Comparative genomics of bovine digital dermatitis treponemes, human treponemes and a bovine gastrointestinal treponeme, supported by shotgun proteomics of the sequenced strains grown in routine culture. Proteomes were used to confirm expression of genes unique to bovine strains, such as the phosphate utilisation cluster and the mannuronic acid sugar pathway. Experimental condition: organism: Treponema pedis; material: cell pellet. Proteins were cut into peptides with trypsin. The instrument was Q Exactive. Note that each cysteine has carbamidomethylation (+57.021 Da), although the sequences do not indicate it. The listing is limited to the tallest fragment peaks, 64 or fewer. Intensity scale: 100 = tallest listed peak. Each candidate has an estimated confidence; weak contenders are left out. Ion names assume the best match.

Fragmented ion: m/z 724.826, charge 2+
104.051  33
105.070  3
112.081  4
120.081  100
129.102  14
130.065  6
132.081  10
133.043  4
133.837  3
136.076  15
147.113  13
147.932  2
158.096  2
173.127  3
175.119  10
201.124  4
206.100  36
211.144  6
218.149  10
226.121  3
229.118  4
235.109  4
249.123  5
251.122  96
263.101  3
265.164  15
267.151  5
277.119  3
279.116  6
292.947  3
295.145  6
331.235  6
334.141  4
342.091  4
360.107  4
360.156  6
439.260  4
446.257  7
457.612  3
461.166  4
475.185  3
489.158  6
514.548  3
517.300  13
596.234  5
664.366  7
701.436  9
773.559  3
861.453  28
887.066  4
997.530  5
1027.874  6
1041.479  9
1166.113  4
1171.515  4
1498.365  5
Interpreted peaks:
mz,ion
104.051,imm(M)
120.081,imm(F)
129.102,y(1)-H2O
147.113,y(1)
201.124,y(2)-NH3
218.149,y(2)
229.118,internal DL
235.109,internal DF-CO
249.123,internal FE-CO
251.122,a(2)
263.101,internal DF
267.151,internal FF-CO
277.119,internal FE
279.116,b(2)
295.145,internal FF
331.235,y(3)
334.141,internal FAD
446.257,y(4)
517.300,y(5)
664.366,y(6)
1041.479,y(9)
Match: MFEDDFFADLAK
How sure: 0.99
PTMs: none | Elemental formula: C67H93N13O21S | Calculated mass: 1447.6330 Da | Cleavages seen: 8 of 11 | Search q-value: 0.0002 | Protein match: Uncharacterized protein (TPE_0320, S6A2M9) | Position in protein: 462-473 | Precursor neutral mass: 1447.637 Da | Stretches of unproven order: M1-F2, D4-F6